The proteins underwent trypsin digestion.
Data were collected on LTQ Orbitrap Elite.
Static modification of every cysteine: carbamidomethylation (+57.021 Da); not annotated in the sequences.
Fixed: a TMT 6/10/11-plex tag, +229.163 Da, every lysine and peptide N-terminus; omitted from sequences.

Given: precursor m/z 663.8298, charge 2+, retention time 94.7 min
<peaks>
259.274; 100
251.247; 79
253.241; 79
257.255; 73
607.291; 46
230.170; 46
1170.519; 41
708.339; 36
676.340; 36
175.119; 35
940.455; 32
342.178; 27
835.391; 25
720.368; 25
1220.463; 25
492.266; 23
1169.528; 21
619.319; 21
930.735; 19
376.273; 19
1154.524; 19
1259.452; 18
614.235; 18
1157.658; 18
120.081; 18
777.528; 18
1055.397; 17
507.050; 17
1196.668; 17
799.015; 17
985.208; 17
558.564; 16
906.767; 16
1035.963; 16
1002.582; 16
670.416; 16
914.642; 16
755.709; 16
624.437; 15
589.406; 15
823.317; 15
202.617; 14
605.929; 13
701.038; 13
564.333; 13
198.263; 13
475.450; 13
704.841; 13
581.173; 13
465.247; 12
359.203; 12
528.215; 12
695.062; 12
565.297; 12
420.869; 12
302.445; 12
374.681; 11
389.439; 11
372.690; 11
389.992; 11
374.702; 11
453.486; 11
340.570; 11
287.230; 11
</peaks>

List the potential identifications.
FDDTPYPSR [0.98]

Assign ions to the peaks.
175.119 y_1, 359.203 y_3, 619.319 y_5, 720.368 y_6, 835.391 y_7, 492.266 b_2, 607.291 b_3, 708.339 b_4, 342.178 y_3-NH3, 120.081 Imm-F, 230.170 whole tag

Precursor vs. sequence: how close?
Compared with the calculated m/z (663.8300), the error amounts to -0.3 ppm.

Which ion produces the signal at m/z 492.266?
m/z 492.266 is assigned as b_2, that is, the first 2 residues (FD), charge 1+.

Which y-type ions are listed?
y1, y3, y5, y6 and y7.